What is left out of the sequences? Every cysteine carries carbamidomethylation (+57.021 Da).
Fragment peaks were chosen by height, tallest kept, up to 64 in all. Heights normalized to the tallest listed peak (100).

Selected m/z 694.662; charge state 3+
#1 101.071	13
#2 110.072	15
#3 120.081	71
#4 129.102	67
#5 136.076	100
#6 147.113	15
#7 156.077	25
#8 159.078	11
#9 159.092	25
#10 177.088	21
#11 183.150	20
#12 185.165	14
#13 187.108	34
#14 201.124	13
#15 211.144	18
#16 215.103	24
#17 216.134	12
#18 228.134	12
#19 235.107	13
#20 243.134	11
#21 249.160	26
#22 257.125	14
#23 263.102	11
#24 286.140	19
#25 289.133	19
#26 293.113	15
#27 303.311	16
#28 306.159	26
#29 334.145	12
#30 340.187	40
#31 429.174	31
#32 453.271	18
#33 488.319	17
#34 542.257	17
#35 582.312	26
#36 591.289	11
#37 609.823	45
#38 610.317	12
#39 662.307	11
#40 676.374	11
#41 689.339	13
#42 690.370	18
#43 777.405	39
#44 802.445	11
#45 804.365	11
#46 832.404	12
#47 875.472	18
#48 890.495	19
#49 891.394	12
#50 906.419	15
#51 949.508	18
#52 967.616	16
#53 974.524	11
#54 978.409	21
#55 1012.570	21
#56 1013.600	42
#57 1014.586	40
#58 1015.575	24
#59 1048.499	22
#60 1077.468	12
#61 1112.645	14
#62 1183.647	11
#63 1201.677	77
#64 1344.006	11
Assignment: GVLGYTEDAVVSSDFLGDTH - fairly high, 90%
Mods: none
Elemental formula: C91H136N22O34
Calculated mass: 2080.9589 Da
Explained intensity: 30%
Precursor neutral mass: 2080.964 Da
Fragment ions:
110.072,immonium H
120.081,immonium F
129.102,a2
136.076,immonium Y
156.077,y1
257.125,y2
286.140,internal DAV
429.174,y4
542.257,y5
804.365,y7
891.394,y8
906.419,b9
978.409,y9
1077.468,y10

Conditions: Digestion was done with trypsin. Acquired with HCD fragmentation.